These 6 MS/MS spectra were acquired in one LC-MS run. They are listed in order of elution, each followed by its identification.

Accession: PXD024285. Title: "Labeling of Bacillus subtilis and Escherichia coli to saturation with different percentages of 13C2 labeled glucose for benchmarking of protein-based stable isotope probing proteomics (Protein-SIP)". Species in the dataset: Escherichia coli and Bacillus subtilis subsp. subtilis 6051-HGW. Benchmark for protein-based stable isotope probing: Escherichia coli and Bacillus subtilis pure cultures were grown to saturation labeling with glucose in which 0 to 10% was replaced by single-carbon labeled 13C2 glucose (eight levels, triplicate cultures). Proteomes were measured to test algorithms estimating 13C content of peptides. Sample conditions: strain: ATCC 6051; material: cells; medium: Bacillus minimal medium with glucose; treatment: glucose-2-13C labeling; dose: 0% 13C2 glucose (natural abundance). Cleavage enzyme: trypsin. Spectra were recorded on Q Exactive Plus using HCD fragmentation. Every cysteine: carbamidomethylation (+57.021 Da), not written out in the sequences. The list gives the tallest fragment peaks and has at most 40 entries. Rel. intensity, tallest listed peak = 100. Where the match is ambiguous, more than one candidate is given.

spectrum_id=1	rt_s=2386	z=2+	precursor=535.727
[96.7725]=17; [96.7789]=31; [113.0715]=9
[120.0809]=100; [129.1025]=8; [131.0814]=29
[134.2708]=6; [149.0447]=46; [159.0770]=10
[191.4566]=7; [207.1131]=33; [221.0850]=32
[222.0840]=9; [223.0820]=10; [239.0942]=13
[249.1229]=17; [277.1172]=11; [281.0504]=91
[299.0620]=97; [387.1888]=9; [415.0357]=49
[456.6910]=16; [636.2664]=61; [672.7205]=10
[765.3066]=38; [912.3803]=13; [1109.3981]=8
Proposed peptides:
1. ASFECAEEK: 90%
Explained intensity: 36%
Matched peaks:
120.0809  Imm-F
636.2664  y5
765.3066  y6
131.0814  a2
456.6910  y7++
912.3803  y7
159.0770  b2
387.1888  y3-H2O
129.1025  y1-H2O

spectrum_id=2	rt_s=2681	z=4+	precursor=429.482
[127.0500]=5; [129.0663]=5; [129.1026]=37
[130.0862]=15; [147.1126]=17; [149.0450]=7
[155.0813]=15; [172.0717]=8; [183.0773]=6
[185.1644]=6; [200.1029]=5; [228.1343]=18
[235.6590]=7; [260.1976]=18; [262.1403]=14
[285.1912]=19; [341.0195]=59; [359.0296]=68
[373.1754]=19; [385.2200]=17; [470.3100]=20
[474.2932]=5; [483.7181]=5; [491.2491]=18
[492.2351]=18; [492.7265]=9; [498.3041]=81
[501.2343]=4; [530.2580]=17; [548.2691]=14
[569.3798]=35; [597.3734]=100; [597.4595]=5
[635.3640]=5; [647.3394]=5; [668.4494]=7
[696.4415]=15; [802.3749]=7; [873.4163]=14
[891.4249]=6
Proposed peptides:
1. VRELVVQAGNTGTQDK: 99%
Explained intensity: 65%
Matched peaks:
597.3734  b5
498.3041  b4
129.1026  y1-H2O
569.3798  a5
470.3100  a4
373.1754  y3-NH3
228.1343  int VQ
491.2491  y4
147.1126  y1
385.2200  b3
530.2580  y5-H2O
696.4415  b6
130.0862  y1-NH3
873.4163  y9-H2O
262.1403  y2
548.2691  y5
172.0717  int GN
802.3749  y8-H2O
668.4494  a6
891.4249  y9
200.1029  int QA
129.0663  int AG
501.2343  y10-H2O++

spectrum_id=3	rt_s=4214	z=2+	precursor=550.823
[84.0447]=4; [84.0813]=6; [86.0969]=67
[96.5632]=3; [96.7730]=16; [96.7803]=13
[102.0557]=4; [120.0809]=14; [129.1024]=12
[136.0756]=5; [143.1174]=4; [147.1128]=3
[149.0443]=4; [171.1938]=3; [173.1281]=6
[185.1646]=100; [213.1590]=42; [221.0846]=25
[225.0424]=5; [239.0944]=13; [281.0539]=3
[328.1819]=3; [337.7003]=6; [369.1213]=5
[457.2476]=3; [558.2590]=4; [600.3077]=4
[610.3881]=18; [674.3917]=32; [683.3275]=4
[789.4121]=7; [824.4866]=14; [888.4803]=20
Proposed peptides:
1. VIVDPVM[+15.9949]IAK: 90%
Explained intensity: 70%
Matched peaks:
185.1646  a2
86.0969  Imm-L/I
213.1590  b2
674.3917  y6
888.4803  y8
610.3881  y6-CH4SO
824.4866  y8-CH4SO
129.1024  y1-H2O
789.4121  y7
84.0813  Imm-K-NH3
337.7003  y6++
457.2476  int PVM[+15.9949]I
147.1128  y1

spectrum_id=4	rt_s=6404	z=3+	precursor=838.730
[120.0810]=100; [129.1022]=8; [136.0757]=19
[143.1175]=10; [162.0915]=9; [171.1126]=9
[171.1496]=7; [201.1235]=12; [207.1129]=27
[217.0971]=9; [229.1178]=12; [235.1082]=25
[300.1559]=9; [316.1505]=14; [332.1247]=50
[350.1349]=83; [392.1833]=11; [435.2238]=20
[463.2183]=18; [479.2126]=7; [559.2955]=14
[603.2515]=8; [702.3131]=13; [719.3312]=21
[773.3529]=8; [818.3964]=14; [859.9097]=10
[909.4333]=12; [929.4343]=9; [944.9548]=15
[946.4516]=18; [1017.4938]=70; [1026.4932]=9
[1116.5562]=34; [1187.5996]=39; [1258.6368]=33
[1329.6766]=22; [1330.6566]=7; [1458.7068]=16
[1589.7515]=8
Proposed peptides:
1. FSDLYAVEMEAAAVAQVCHQFK: 99%
Explained intensity: 95%
Matched peaks:
120.0810  Imm-F
350.1349  b3
1017.4938  y8
332.1247  b3-H2O
1187.5996  y10
1116.5562  y9
1258.6368  y11
207.1129  a2
235.1082  b2
1329.6766  y12
719.3312  y5
435.2238  a4
136.0757  Imm-Y
463.2183  b4
946.4516  y7
1458.7068  y13
944.9548  y17++
559.2955  y4
818.3964  y6
316.1505  int SDL
702.3131  y5-NH3
909.4333  y16++
201.1235  int DL-CO
229.1178  int DL
392.1833  int DLY
859.9097  y15++
143.1175  int AV-CO
171.1126  int AV
1026.4932  y18++
217.0971  b2-H2O
300.1559  int AVE
929.4343  y7-NH3
1589.7515  y14
129.1022  y1-H2O
479.2126  int SDLY

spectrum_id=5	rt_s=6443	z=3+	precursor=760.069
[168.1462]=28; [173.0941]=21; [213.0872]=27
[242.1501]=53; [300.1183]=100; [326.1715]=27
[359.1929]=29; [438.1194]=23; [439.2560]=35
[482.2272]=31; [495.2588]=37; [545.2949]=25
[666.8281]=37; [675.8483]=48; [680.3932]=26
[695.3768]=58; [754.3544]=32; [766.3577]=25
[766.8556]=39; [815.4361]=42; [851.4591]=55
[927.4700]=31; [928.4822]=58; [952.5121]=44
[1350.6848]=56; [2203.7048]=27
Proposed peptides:
1. IQFTPDLLPSDVTGVSIYNAK: 90%
Explained intensity: 55%
Matched peaks:
300.1183  int PSD
695.3768  y6
1350.6848  y13
851.4591  y8
242.1501  b2
675.8483  y13++
952.5121  y9
815.4361  b7
495.2588  y4
439.2560  int PDLL
326.1715  int PDL

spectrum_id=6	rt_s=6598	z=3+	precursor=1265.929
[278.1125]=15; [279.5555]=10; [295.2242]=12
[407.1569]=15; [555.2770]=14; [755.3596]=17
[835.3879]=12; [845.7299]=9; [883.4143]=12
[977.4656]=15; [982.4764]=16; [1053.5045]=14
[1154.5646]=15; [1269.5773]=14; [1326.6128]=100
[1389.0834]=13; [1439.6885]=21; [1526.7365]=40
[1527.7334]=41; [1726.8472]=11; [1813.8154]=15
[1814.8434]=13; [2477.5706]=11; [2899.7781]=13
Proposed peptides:
1. NYEVSELAANYDNETGLVSSISIGDTAVQAESFSSK: 90%
Explained intensity: 80%
Matched peaks:
1326.6128  y13
1527.7334  y15 M+1
1526.7365  y15
1439.6885  y14
755.3596  y7
982.4764  y9
1154.5646  y11
977.4656  b9
407.1569  b3
278.1125  b2
1053.5045  y10
555.2770  y5
1269.5773  y12
883.4143  y8
835.3879  b7
1726.8472  y17